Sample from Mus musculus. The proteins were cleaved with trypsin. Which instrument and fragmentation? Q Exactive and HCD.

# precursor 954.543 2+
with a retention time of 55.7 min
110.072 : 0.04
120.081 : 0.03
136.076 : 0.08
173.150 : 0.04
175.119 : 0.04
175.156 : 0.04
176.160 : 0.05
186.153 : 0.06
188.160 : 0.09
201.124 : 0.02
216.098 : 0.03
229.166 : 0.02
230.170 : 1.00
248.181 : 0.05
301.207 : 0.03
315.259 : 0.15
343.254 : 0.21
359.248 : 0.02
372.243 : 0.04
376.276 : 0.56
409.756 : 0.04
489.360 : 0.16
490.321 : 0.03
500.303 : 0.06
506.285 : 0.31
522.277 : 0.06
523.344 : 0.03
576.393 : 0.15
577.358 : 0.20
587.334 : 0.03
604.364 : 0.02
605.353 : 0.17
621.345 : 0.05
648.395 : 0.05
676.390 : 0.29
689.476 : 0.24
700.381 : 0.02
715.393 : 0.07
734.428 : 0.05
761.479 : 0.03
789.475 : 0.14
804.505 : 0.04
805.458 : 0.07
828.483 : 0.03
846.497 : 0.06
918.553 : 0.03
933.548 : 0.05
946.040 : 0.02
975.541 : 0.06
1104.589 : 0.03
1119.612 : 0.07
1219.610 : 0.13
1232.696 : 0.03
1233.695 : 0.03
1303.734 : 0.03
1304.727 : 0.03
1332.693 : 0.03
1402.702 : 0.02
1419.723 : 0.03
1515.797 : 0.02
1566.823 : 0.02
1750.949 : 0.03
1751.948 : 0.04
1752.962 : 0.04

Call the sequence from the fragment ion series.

The neutral mass is 1907.071 Da for the 2+ precursor at m/z 954.543.

y series | from C-terminus | start H2O + H+ (19.018):
y1 376.276: +357.258 = K(+229.16)
y2 489.360: +113.084 = L/I
y3 576.393: +87.033 = S
y4 689.476: +113.083 = L/I
y5 804.505: +115.029 = D
y6 933.548: +129.043 = E
y? 1119.612: +186.064 = possibly W, or A + D, or E + G
y? 1232.696: +113.084 = L/I
y? 1303.734: +71.038 = A
Gap from the last y ion to MH+: 604.34 = a gap of unknown composition

Starting from a proton (1.007), the b series reads from the N-terminus:
b1 343.254: +342.247 = L/I with the terminal +229.16
b2 506.285: +163.031 = M(+31.99)
b3 605.353: +99.068 = V
b4 676.390: +71.037 = A
b5 789.475: +113.085 = L/I
b6 846.497: +57.022 = G
b7 975.541: +129.044 = E
b8 1104.589: +129.048 = E
b9 1219.610: +115.021 = D
b10 1332.693: +113.083 = L/I
b11 1419.723: +87.030 = S
The last b ion falls 470.35 short of MH+ minus water, which corresponds to possibly K(+229.16) + L/I

This spectrum was matched to [TMT6plex]-IM[Dioxidation]VALGEEDLSIK[TMT6plex], which has a computed mass of 1907.069 Da. The masses do not tell L from I, so that choice is not read from the ladders.

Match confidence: good
What each peak is: int. LS (201.12), intact tag (230.17), a1 (315.26), b1 (343.25), y1-NH3 (359.25), y1 (376.28), y2 (489.36), b2 (506.29), y3 (576.39), a3 (577.36), b3 (605.35), a4 (648.40), b4 (676.39), y4 (689.48), a5 (761.48), b5 (789.48), y5 (804.51), b6-H2O (828.48), b6 (846.50), y6 (933.55), b7 (975.54), b8 (1104.59), y8 (1119.61), b9 (1219.61), y9 (1232.70), y9+i (1233.70), y10 (1303.73), y10+i (1304.73), b10 (1332.69), b11 (1419.72)